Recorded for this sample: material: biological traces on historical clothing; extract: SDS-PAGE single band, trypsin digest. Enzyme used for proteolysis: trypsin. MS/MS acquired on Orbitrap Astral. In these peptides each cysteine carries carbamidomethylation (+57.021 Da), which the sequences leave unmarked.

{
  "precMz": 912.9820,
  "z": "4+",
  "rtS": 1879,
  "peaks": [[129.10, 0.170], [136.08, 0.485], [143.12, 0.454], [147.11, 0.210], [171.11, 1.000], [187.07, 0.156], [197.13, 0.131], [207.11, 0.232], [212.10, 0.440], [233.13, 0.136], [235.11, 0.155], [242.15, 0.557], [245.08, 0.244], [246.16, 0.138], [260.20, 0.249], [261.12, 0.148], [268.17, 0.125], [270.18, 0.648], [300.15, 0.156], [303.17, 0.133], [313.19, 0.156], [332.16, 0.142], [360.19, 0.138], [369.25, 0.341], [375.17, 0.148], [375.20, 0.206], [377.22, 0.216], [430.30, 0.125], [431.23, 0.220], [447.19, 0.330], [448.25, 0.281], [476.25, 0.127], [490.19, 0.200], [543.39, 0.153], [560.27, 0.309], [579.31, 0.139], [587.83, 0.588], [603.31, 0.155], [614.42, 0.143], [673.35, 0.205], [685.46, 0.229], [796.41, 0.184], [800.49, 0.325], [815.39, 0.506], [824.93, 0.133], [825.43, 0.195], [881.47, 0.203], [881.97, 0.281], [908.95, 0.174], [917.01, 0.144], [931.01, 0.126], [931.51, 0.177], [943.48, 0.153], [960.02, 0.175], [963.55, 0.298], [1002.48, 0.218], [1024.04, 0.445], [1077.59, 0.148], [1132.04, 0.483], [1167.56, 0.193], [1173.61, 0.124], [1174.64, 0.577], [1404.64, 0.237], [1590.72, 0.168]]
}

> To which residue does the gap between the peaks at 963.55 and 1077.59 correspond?
Subtraction gives 114.04, which matches the residue mass of asparagine (N) (114.04).

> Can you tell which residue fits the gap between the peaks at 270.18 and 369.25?
A difference of 99.07 is observed; it matches valine (V), residue mass 99.07.

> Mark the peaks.
147.11 → y1 +K
260.20 → y2 +L
430.30 → y4 +AV
543.39 → y5 +L
614.42 → y6 +A
685.46 → y7 +A
800.49 → y8 +D
963.55 → y9 +Y
1077.59 → y10 +N
1174.64 → y11 +P
587.83 → y11^2+
171.11 → b2 +AV
270.18 → b3 +V
369.25 → b4 +V
824.93 → b15^2+
881.47 → b16^2+ +L
931.01 → b17^2+ +V
1024.04 → b19^2+ +GE
1173.61 → b22^2+ +IAD
129.10 → y1-H2O
579.31 → y11-NH3^2+
143.12 → a2
187.07 → int. GE
212.10 → int. PN
245.08 → int. DE
300.15 → int. GEI
375.17 → int. PNY
490.19 → int. PNYD
136.08 → Imm-Y
825.43 → b15^2+ 13C
881.97 → b16^2+ 13C
931.51 → b17^2+ 13C

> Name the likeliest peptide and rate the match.
AVVVLDENDKVLHSELVGEIADEPNYDAALAVLK (99%)
Likely co-fragmented peptide: GLAYAPYADLIWCETAKPDLDEAR, charge 3, m/z 913.44; its peaks: b3 242.15, y2 246.16, y3 375.20, b5 476.25, y5 603.31, y7 815.39, y8 943.48, y12 1404.64, y13 1590.72